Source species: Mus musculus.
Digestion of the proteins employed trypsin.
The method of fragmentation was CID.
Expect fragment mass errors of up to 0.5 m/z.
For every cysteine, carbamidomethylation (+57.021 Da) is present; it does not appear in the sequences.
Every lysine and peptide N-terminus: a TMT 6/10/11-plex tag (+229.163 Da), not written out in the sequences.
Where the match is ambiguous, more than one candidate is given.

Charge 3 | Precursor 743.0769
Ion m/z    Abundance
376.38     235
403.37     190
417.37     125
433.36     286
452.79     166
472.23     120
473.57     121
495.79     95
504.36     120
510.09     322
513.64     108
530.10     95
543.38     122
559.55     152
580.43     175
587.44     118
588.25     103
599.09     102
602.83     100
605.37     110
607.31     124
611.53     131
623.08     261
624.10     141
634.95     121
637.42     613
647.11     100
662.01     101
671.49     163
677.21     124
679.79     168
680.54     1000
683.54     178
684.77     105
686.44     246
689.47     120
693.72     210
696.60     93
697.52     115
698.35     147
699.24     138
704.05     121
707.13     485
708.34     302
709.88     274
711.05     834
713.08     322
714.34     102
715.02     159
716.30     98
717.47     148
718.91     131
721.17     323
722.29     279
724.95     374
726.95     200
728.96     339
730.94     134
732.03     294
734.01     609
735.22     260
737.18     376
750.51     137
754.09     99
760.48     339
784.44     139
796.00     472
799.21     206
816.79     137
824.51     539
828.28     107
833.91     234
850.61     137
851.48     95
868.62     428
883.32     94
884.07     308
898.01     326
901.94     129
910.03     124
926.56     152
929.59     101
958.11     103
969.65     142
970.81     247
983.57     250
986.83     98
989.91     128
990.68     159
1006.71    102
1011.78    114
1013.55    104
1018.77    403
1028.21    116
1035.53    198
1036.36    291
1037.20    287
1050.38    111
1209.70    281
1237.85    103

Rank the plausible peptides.
#1 KVFANPEDCAGFGK: 0.99

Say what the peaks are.
376.38 (y1) | 417.37 (b3²⁺) | 433.36 (y2) | 510.09 (b5²⁺) | 559.55 (a1) | 580.43 (y3) | 587.44 (b1) | 605.37 (y9²⁺) | 623.08 (b7²⁺) | 637.42 (y4) | 680.54 (b8²⁺) | 737.18 (parent-H2O³⁺) | 760.48 (b9²⁺) | 796.00 (b10²⁺) | 824.51 (b11²⁺) | 868.62 (y6) | 898.01 (b12²⁺) | 926.56 (b13²⁺) | 983.57 (y7) | 1018.77 (b5) | 1209.70 (y9)

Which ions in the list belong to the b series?
b1, b3, b5, b7, b8, b9, b10, b11, b12 and b13.

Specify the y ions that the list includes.
y1, y2, y3, y4, y6, y7 and y9.

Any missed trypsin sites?
1 missed: after K1.

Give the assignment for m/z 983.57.
The peak at m/z 983.57 is y7: the last 7 residues (DCAGFGK), charge 1+.